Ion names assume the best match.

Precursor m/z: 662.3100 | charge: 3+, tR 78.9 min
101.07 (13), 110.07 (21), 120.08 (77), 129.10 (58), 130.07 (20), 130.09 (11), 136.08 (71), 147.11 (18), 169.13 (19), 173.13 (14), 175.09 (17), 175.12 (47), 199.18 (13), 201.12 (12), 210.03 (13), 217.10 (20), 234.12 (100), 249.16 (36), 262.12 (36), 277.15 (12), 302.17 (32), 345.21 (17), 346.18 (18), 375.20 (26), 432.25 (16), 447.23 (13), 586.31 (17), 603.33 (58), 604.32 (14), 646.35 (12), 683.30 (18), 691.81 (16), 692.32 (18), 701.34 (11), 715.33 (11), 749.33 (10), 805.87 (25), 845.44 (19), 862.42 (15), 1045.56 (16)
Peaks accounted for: 175.12 (y1) | 603.33 (y5) | 302.17 (y5++) | 691.81 (y11++) | 749.33 (y12++) | 805.87 (y13++) | 862.42 (y14++) | 262.12 (b2) | 375.20 (b3) | 586.31 (y5-NH3) | 701.34 (y6-NH3) | 683.30 (y11-NH3++) | 234.12 (a2) | 101.07 (Q immonium) | 120.08 (F immonium) | 136.08 (Y immonium) | 692.32 (y11++ isotope)
Proposed peptide: NFILDQC[Carbamidomethyl]NVYN[Deamidated]SGQRR
Estimated confidence: 0.85
Could also be: n/a
Cleavages seen: 6 of 15
Protein: Heterogeneous nuclear ribonucleoprotein U-like protein 2 (HNRNPUL2, Q1KMD3)
Location: 532-547
Taxon: Homo sapiens

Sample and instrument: Derived from Homo sapiens. Sample details: material: peripheral blood mononuclear cells; treatment: untreated control; extract: nuclear proteins; method: Q Exactive LC-MS/MS. The digesting enzyme was trypsin. Fragmentation was done with HCD.